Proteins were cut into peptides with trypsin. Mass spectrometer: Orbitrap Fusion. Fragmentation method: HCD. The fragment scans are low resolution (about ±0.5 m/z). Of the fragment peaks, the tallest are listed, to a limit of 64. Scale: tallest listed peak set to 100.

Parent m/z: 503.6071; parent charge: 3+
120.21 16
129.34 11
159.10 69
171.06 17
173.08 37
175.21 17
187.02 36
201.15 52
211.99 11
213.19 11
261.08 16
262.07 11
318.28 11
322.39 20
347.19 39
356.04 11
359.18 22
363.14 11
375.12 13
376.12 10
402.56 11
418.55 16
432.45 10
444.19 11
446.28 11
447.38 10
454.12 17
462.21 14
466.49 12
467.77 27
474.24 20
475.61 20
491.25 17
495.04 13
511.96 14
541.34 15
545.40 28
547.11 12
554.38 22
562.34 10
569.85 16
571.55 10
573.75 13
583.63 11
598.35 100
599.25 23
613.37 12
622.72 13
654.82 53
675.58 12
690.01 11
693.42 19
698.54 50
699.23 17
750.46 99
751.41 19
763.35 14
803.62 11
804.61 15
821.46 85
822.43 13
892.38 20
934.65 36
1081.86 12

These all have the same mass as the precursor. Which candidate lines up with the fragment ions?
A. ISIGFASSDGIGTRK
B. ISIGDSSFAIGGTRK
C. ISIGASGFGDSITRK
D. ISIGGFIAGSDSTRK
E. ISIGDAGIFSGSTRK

Best fit: D
Matching b and y ions: 6 for A, 7 for B, 7 for C, 15 for D and 8 for E.

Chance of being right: 99%
Annotation: 120.21 = imm. F | 173.08 = a_2 | 201.15 = b_2 | 347.19 = y_6 2+ | 467.77 = y_9 2+ | 491.25 = y_4 | 541.34 = y_10 2+ | 569.85 = y_11 2+ | 598.35 = y_12 2+ | 654.82 = y_13 2+ | 693.42 = y_6 | 698.54 = y_14 2+ | 750.46 = y_7 | 751.41 = y_7 13C | 821.46 = y_8 | 822.43 = y_8 13C | 934.65 = y_9